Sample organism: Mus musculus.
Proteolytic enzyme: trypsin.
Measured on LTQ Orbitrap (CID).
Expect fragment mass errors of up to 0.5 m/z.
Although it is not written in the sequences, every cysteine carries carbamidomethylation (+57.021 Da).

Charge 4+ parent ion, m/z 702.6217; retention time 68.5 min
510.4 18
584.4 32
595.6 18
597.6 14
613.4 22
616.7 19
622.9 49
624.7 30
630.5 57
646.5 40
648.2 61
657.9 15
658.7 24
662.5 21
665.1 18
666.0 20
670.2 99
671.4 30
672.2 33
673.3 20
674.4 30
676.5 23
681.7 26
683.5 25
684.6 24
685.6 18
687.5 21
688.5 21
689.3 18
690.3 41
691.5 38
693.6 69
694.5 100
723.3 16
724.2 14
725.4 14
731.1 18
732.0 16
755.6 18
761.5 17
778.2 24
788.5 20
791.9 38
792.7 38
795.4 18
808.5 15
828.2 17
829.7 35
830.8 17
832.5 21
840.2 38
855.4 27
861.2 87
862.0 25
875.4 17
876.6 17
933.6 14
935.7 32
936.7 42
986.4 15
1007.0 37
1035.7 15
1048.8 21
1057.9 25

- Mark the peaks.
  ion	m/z
y7	694.5
y8	795.4
y16^2	829.7
y24^3	861.2
b14^2	791.9
b16^3	584.4
b17^2	933.6
b17^3	622.9
b18^2	1007.0
y18^2 or b8	936.7

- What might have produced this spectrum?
  LLSHCLLVTLASHHPADFTPAVHASL, 99%